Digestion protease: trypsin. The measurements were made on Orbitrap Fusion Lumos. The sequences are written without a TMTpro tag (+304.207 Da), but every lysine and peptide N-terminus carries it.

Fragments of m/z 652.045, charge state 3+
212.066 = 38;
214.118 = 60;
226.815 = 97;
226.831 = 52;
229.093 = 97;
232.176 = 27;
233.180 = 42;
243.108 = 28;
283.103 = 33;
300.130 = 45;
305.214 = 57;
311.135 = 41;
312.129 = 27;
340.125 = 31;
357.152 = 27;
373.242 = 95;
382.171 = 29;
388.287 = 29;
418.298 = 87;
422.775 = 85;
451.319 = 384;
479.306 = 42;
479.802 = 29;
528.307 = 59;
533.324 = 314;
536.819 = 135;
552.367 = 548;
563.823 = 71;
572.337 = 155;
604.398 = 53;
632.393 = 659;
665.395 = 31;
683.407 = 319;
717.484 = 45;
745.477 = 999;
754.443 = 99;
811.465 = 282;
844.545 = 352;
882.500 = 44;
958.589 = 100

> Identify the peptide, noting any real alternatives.
IDVLVNNAGAMTK, 99%

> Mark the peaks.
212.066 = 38 unassigned;
214.118 = 60 internal VN;
226.815 = 97 unassigned;
226.831 = 52 unassigned;
229.093 = 97 internal NN;
232.176 = 27 unassigned;
233.180 = 42 unassigned;
243.108 = 28 internal NAG;
283.103 = 33 unassigned;
300.130 = 45 internal NNA;
305.214 = 57 whole tag;
311.135 = 41 unassigned;
312.129 = 27 unassigned;
340.125 = 31 unassigned;
357.152 = 27 internal NNAG;
373.242 = 95 unassigned;
382.171 = 29 unassigned;
388.287 = 29 unassigned;
418.298 = 87 b1;
422.775 = 85 unassigned;
451.319 = 384 y1;
479.306 = 42 unassigned;
479.802 = 29 unassigned;
528.307 = 59 unassigned;
533.324 = 314 b2;
536.819 = 135 unassigned;
552.367 = 548 y2;
563.823 = 71 unassigned;
572.337 = 155 unassigned;
604.398 = 53 a3;
632.393 = 659 b3;
665.395 = 31 y3-H2O;
683.407 = 319 y3;
717.484 = 45 a4;
745.477 = 999 b4;
754.443 = 99 y4;
811.465 = 282 y5;
844.545 = 352 b5;
882.500 = 44 y6;
958.589 = 100 b6

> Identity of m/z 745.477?
Peak at m/z 745.477, assigned b4: the first 4 residues (IDVL), charge 1+.

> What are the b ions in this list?
b1, b2, b3, b4, b5 and b6.

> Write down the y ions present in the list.
y1, y2, y3, y4, y5 and y6.